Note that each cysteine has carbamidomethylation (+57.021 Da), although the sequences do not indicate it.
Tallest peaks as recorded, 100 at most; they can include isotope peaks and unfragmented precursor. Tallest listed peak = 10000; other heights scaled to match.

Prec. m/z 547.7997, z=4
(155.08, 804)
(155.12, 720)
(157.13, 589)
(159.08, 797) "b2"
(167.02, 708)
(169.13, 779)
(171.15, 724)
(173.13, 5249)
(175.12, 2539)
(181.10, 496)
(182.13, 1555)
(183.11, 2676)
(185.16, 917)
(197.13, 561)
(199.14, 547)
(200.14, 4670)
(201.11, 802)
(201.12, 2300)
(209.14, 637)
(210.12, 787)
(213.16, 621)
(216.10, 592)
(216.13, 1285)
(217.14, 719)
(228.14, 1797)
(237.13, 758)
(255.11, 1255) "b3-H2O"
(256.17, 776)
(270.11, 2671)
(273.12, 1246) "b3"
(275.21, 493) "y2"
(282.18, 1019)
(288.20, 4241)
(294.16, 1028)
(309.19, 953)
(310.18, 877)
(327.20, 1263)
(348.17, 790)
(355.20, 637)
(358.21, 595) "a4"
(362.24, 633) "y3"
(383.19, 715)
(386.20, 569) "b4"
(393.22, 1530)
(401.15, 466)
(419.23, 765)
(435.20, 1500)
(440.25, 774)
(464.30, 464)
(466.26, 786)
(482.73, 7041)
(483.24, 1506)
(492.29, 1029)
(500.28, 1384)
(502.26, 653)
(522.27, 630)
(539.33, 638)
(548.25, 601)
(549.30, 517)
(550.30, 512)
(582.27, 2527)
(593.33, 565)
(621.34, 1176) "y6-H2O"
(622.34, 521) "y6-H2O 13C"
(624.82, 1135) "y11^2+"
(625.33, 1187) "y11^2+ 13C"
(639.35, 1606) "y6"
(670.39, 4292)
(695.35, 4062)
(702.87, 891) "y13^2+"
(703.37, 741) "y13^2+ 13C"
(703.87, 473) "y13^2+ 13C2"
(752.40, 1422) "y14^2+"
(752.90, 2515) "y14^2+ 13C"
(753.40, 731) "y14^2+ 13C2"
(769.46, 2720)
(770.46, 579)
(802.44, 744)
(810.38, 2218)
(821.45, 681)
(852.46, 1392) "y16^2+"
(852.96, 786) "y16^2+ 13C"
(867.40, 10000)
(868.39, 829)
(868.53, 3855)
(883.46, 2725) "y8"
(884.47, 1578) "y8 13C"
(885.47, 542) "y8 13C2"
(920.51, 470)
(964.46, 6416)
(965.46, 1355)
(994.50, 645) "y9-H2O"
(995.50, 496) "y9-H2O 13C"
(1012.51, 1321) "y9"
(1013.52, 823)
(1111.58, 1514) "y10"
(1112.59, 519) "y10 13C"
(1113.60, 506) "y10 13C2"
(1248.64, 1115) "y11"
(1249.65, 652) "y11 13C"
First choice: GTNLVTVVGVHVEPFGGYSKK (prob. 0.99)
Error: +0.4 ppm
Share of listed intensity explained: 22%
Cleavages seen: 13 of 20
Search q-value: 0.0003
Precursor neutral mass: 2187.170 Da
Residues whose order the peaks leave open: G1-T2, T6-V7, G9-V10, P14-F15, G16-Y18

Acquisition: The proteins underwent trypsin digestion. The mass spectrometer used was Q Exactive, with HCD as the fragmentation method.